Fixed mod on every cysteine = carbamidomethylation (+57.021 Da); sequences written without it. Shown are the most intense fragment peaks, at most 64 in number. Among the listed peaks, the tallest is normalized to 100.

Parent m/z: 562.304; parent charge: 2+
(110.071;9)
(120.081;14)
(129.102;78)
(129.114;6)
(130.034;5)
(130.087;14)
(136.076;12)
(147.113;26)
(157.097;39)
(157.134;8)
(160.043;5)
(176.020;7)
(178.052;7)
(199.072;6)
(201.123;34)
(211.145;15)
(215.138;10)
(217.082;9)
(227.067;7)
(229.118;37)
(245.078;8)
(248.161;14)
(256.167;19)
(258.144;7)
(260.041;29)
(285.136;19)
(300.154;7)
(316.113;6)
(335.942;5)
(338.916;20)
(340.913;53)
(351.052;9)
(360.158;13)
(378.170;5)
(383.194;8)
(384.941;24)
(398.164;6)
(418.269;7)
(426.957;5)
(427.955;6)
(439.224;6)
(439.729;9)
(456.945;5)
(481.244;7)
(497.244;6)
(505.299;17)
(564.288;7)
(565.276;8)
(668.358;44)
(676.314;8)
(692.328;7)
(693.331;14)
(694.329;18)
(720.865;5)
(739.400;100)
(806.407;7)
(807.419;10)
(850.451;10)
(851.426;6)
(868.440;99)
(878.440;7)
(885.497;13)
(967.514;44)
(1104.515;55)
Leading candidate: GVVEAYSGLTK
Probability correct: 99%
Modified residues: none
Formula: C50H82N12O17
Calculated mass: 1122.5921 Da
Explained intensity: 55%
Bond coverage: 8 of 10
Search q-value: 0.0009
Protein match: ATP-dependent RNA helicase A (DHX9, Q08211)
Location: 254-264
Specificity: one end was not made by the enzyme
Fragment assignments:
mz,ion
129.102,a(2)+
130.087,y(1)-NH3+
136.076,Imm-Y
147.113,y(1)+
157.097,b(2)+
201.123,int. VE-CO
215.138,int. LT
229.118,int. VE
248.161,y(2)+
256.167,b(3)+
258.144,int. SGL
300.154,int. VEA
418.269,y(4)+
505.299,y(5)+
668.358,y(6)+
739.400,y(7)+
851.426,y(8)-NH3+
868.440,y(8)+
967.514,y(9)+

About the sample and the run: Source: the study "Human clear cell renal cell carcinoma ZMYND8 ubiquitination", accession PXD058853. Sample source (organism): Homo sapiens. The sample: strain: HEK293T; material: cell lysate immunoprecipitate; genotype: overexpression of tagged ZMYND8, ubiquitin and SPOP. Enzyme: trypsin. Instrument for these spectra: LTQ Orbitrap Elite. The software merged each recognised isotope cluster into one peak at charge 1.